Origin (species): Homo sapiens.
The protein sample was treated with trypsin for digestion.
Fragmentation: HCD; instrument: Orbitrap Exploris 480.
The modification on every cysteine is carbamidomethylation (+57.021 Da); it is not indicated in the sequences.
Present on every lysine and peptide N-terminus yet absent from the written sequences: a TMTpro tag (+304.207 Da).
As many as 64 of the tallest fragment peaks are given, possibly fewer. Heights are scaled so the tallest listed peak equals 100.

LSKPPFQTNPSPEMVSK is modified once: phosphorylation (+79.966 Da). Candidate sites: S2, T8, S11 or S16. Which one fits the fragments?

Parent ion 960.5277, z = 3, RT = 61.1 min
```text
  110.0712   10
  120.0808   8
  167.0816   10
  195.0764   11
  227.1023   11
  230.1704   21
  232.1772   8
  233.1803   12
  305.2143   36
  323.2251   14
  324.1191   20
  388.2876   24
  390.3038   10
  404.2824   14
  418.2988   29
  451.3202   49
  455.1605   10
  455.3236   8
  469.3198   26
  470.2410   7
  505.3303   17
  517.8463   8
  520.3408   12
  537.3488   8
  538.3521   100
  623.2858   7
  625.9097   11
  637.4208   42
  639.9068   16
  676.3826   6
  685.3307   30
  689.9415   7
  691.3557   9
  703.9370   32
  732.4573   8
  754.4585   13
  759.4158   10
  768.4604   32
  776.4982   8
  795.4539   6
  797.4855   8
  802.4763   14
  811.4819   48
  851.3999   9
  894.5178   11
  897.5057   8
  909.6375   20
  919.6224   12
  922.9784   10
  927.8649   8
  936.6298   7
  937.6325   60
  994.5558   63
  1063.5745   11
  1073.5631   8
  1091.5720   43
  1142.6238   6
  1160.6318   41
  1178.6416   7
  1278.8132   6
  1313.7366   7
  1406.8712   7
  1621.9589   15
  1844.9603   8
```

The position is S11, as in LSKPPFQTNPS[+79.9663]PEMVSK. Agreement with b8(2+) at 754.4585, b9(2+) at 811.4819 and b9 at 1621.9589 is found for S11 but not for T8. Supporting ion data: y2 at 538.3521, y3 at 637.4208 and y6 at 994.5558. Fit: S11, not S16. What is seen for b7(2+) at 703.9370, b9(2+) at 811.4819 and b3 at 937.6325 fits S11 and does not fit S2.

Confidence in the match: 0.99
Peak assignments: F immonium at 120.0808, PE internal at 227.1023, intact tag at 305.2143, a1 at 390.3038, b1 at 418.2988, y1 at 451.3202, b3(2+) at 469.3198, PPFQ internal at 470.2410, b2 at 505.3303, b4(2+) at 517.8463, y2-H2O at 520.3408, y2 at 538.3521, y3 at 637.4208, b6(2+) at 639.9068, PPFQTN internal at 685.3307, b7(2+) at 703.9370, b8(2+) at 754.4585, y4 at 768.4604, b9-H2O(2+) at 802.4763, b9(2+) at 811.4819, b11-H3PO4(2+) at 894.5178, y5 at 897.5057, a3 at 909.6375, b3-H2O at 919.6224, y14-H3PO4(2+) at 922.9784, precursor-H3PO4(3+) at 927.8649, b3 at 937.6325, y6 at 994.5558, y7-H3PO4 at 1063.5745, y8-H3PO4 at 1160.6318, b6 at 1278.8132, b7 at 1406.8712, b9 at 1621.9589, y14-H3PO4 at 1844.9603